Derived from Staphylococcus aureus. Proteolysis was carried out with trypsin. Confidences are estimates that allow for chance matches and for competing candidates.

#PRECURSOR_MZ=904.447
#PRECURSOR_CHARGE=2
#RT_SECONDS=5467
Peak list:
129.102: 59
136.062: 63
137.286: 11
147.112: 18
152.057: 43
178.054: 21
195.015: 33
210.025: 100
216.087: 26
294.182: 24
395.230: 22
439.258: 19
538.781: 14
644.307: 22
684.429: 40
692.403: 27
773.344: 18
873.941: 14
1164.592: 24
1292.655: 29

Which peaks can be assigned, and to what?
| m/z | ion |
|---|---|
| 147.112 | y1 |
| 294.182 | y2 |
| 395.230 | y3 |
| 692.403 | y6 |
| 1164.592 | y10 |
| 1292.655 | y11 |
| 644.307 | b5 |
| 773.344 | b6 |
| 129.102 | y1-H2O |

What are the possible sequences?
(-17.03)-QEFKQETNQPTVTFK
Reliability: 99%

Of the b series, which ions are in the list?
b5 and b6.

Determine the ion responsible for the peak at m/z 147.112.
m/z 147.112 is due to y1, that is, the last residue (K), charge 1+.

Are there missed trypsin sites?
1 left uncut: after K4.